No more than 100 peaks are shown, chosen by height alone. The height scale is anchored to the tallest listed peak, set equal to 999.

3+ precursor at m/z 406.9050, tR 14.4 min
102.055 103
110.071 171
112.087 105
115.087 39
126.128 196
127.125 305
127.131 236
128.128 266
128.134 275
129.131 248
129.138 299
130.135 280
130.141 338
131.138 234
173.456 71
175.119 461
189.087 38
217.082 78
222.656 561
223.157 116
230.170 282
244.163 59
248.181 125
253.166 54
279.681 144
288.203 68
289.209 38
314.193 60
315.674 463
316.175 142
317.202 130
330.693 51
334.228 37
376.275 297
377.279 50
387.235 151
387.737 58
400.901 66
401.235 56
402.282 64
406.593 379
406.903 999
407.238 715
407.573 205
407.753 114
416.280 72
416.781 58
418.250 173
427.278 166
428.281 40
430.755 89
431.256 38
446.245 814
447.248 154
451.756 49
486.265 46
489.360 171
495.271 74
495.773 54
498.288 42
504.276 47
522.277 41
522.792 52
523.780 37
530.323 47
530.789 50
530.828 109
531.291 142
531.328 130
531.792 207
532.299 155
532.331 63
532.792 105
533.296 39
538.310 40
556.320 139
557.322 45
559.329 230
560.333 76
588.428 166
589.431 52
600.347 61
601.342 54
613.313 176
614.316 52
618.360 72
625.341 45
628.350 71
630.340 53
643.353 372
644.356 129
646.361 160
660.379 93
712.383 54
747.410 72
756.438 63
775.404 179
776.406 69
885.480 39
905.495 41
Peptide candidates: {"[+229.1629]-SEISELRR": "probable, 90%"}
Molecular formula: C48[13C]4H92N15[15N]O17 | Calculated monoisotopic mass: 1217.6931 Da | Share of listed intensity explained: 68% | Neutral mass: 1217.693 Da
Marked peaks: 102.06 [immonium E]; 112.09 [immonium R-NH3]; 126.13 [reporter ion]; 127.13 [reporter ion]; 127.13 [reporter ion]; 128.13 [reporter ion]; 128.13 [reporter ion]; 129.13 [reporter ion]; 129.14 [reporter ion]; 130.14 [reporter ion]; 130.14 [reporter ion]; 131.14 [reporter ion]; 175.12 [y1]; 189.09 [SE-CO internal]; 217.08 [SE internal]; 222.66 [y3²⁺]; 223.16 [y3²⁺+i]; 230.17 [cleaved tag]; 314.19 [y2-NH3]; 317.20 [b1]; 330.69 [y5²⁺]; 387.24 [y6²⁺]; 387.74 [y6²⁺+i]; 400.90 [prec-H2O³⁺]; 401.24 [prec-H2O³⁺+i]; 406.90 [prec³⁺]; 407.24 [prec³⁺+i]; 407.57 [prec³⁺+2i]; 418.25 [a2]; 427.28 [y3-NH3]; 428.28 [y3-NH3+i]; 446.25 [b2]; 447.25 [b2+i]; 451.76 [y7²⁺]; 486.27 [SELR internal]; 531.33 [a3]; 532.33 [a3+i]; 556.32 [y4-NH3]; 557.32 [y4-NH3+i]; 559.33 [b3]; 560.33 [b3+i]; 628.35 [b4-H2O]; 643.35 [y5-NH3]; 644.36 [y5-NH3+i]; 646.36 [b4]; 660.38 [y5]; 747.41 [a5]; 756.44 [y6-NH3]; 775.40 [b5]; 776.41 [b5+i]; 885.48 [y7-NH3]

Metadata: The sample analysed here came from Homo sapiens. The sample: material: sperm from semen; clinical group: normal. Proteolytic enzyme: trypsin. Precursors were fragmented using HCD; instrument: Orbitrap Fusion.